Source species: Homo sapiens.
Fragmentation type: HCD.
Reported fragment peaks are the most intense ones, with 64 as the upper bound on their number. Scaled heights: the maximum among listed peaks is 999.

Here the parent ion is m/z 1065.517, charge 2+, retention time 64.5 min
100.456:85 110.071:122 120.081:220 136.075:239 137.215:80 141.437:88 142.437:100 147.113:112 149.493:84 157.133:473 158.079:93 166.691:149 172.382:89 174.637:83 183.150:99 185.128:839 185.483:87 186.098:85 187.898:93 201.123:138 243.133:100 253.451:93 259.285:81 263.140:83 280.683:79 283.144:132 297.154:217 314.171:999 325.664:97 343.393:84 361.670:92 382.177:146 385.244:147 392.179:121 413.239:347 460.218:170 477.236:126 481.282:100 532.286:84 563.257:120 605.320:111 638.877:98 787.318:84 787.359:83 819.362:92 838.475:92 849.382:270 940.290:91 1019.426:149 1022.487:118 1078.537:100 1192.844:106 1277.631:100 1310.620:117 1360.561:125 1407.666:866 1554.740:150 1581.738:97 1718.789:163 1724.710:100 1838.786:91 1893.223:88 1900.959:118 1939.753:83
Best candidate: ALEVYFPAQYVDQ(+0.98)TDLEK
Confidence: 98%
Other contenders: none close
Formula: C98H144N20O33 | Calculated monoisotopic mass: 2129.0205 Da | Backbone bonds with an ion: 9 of 17 | Species: Homo sapiens
Fragment ions: 120.081 is immonium F; 136.075 is immonium Y; 147.113 is y1+; 157.133 is a2+; 185.128 is b2+; 243.133 is int(LE); 263.140 is int(VY); 297.154 is int(PAQ); 314.171 is b3+; 385.244 is a4+; 392.179 is int(EVY); 413.239 is b4+; 460.218 is int(PAQY); 605.320 is y5+; 849.382 is y7+; 1310.620 is y11+; 1407.666 is y12+; 1554.740 is y13+